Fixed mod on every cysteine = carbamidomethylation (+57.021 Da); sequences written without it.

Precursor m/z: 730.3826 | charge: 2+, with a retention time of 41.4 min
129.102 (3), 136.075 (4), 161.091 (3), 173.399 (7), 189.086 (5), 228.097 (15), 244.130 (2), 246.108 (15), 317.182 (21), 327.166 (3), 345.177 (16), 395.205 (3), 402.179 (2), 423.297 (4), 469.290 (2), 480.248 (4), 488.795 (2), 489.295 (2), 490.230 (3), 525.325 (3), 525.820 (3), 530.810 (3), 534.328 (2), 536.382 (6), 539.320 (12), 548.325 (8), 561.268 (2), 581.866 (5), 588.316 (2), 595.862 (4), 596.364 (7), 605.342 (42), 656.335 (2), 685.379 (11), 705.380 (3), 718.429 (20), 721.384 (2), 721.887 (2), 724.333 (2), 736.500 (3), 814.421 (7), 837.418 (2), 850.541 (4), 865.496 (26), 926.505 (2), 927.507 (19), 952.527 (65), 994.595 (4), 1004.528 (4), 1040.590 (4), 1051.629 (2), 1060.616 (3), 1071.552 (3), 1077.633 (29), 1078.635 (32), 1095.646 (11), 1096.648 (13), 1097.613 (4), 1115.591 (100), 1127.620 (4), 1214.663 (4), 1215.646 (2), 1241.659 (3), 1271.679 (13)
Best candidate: TSGVYSFLPLGYR
Match confidence: almost certain, 99%
Mods: none; Matched intensity: 60%; Bonds covered: 8 of 12; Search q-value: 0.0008; From protein: Proline--tRNA ligase (proS, A0A0D8FWE4); Protein positions: 36-48; Protein's organism: Ferrimicrobium acidiphilum; Termini: one end was not made by the enzyme; Order not shown by the fragments: T1-S2, P9-L10, G11-R13
Peak labels: {"136.075": "imm(Y)", "161.091": "a2", "189.086": "b2", "228.097": "b3-H2O", "244.130": "int(SGV)", "246.108": "b3", "317.182": "a4", "327.166": "b4-H2O", "345.177": "b4", "395.205": "y3", "490.230": "b5-H2O", "588.316": "y5-NH3", "605.342": "y5", "718.429": "y6", "721.384": "prec-H2O²⁺", "721.887": "prec-H2O²⁺ M+1", "724.333": "b7-H2O", "837.418": "b8-H2O", "865.496": "y7", "952.527": "y8", "1115.591": "y9", "1214.663": "y10", "1271.679": "y11"}

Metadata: Organism of origin: Ferrimicrobium acidiphilum DSM 19497. The sample: run type: fraction series; strain: DSM 19497; material: cells; fraction: basic reverse phase fraction 04. The protease used was trypsin. Fragment spectra were generated by HCD and measured on Orbitrap Fusion.